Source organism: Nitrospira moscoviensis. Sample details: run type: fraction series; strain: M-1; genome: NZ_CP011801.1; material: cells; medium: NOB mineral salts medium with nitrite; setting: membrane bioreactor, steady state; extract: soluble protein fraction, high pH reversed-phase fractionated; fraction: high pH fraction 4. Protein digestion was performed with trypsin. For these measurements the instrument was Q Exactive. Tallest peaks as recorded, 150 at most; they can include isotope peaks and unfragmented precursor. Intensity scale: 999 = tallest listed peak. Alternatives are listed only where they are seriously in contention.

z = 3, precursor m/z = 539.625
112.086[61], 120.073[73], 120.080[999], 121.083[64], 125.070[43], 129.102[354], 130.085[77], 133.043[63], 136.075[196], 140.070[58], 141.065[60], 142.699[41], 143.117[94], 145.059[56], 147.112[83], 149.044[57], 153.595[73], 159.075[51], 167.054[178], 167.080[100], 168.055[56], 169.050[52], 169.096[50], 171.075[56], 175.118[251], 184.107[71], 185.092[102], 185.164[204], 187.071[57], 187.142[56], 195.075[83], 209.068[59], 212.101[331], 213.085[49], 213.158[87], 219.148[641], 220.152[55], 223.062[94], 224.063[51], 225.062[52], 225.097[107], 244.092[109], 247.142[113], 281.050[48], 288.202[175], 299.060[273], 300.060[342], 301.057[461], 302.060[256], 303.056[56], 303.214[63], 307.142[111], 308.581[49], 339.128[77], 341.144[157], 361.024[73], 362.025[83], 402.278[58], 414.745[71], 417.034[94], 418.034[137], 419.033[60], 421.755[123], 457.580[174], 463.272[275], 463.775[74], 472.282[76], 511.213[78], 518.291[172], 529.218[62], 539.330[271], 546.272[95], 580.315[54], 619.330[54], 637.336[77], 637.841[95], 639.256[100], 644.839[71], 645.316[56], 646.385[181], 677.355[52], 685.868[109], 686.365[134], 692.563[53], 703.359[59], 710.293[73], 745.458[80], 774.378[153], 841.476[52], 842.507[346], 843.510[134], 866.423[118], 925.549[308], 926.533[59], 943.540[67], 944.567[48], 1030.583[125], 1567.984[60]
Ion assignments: y1 +R 175.118; y2 +L 288.202; y4 +TE 518.291; y5 +K 646.385; y6 +V 745.458; y7 +P 842.507; y7++ 421.755; y8 +T 943.540; y8++ 472.282; y9 +S 1030.583; y10++ +E 580.315; y11++ +N 637.336; y12++ +P 685.868; y12+++ 457.580; b2 +FV 247.142; y8-H2O 925.549; y8-NH3 926.533; y8-H2O++ 463.272; y12-NH3++ 677.355; a2 219.148; int PNE 341.144; Imm-R-NH3 112.086; Imm-F 120.080; Imm-F isotope 121.083; a2 isotope 220.152; y8-H2O++ isotope 463.775; y11++ isotope 637.841; y12++ isotope 686.365; y7 isotope 843.510
Leading candidate: FVPNESTPVKTELR - 99%
Modified residues: none
Molecular formula: C72H117N19O23
Bonds covered: 11 of 13
Protein: Uncharacterized protein (NITMOv2_4834, A0A0K2GKQ2)
Position in protein: 415-428
Observed mass: 1615.853 Da
Residues the ladder does not order: F1-V2, T11-E12